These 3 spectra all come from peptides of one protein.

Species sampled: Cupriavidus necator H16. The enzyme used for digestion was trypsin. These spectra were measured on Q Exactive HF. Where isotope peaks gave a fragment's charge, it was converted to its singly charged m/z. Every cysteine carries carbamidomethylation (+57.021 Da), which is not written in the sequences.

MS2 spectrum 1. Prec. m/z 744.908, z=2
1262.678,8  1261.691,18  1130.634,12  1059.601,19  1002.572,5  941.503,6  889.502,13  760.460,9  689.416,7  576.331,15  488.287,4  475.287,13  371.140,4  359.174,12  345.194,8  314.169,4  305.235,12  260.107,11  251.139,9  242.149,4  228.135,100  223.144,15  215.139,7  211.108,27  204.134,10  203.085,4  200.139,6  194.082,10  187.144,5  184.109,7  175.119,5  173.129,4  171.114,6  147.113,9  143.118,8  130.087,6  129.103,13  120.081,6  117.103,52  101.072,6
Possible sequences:
* VQMAGIEALTGLTGK: 99%
Peak annotations:
mz,ion
228.135,b2
211.108,b2-NH3
1059.601,y11
1261.691,y13
576.331,y6
889.502,y9
129.103,y1-H2O
475.287,y5
1130.634,y12
359.174,b3
260.107,internal QM
204.134,y2
147.113,y1
760.460,y8
143.118,internal GI-CO
215.139,internal LT
689.416,y7
130.087,y1-NH3
101.072,immonium Q
171.114,internal GI
200.139,a2
187.144,internal LT-CO
1002.572,y10
203.085,internal MA
242.149,internal AGI
314.169,internal IEA

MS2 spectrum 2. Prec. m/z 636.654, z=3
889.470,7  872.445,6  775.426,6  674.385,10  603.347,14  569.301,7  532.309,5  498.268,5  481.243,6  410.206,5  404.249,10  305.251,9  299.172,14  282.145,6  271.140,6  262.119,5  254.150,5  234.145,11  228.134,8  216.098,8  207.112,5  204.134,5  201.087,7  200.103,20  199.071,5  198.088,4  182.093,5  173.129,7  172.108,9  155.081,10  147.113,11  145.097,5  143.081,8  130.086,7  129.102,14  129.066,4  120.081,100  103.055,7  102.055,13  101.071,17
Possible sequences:
* QAVQAAESSFNTAAQVASK: 99%
Peak annotations:
mz,ion
120.081,immonium F
200.103,b2
101.071,a1
603.347,y6
129.102,y1-H2O
299.172,b3
102.055,immonium E
147.113,y1
234.145,y2
674.385,y7
404.249,y4
172.108,a2
216.098,internal NT
228.134,internal VQ
143.081,internal AA
201.087,internal AE
130.086,y1-NH3
569.301,b6
889.470,y9
271.140,internal QAA
282.145,b3-NH3
872.445,y9-NH3
481.243,b5-NH3
775.426,y8
182.093,b2-H2O
410.206,b4-NH3
262.119,internal FN
532.309,y5
498.268,b5
198.088,internal NT-H2O

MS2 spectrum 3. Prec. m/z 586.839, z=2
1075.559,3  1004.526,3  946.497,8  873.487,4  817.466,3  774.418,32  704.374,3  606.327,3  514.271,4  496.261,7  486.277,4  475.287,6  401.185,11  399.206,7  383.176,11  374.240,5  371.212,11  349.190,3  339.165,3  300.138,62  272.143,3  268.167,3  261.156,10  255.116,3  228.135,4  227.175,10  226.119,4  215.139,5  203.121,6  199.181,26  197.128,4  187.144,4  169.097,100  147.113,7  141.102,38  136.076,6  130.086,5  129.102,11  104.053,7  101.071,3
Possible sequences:
* LLELNLQAMK: 99%
Peak annotations:
mz,ion
199.181,a2
129.102,y1-H2O
227.175,b2
946.497,y8
104.053,immonium M
147.113,y1
130.086,y1-NH3
704.374,y6
817.466,y7
349.190,y3
101.071,immonium Q

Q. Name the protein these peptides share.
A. Phasin (PHA-granule associated protein) (phaP4, Q0JZM1).

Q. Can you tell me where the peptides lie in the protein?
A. VQMAGIEALTGLTGK (12-26), LLELNLQAMK (34-43), QAVQAAESSFNTAAQVASK (156-174).

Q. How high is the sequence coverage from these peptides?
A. That is 44 of 189 residues, so 23%.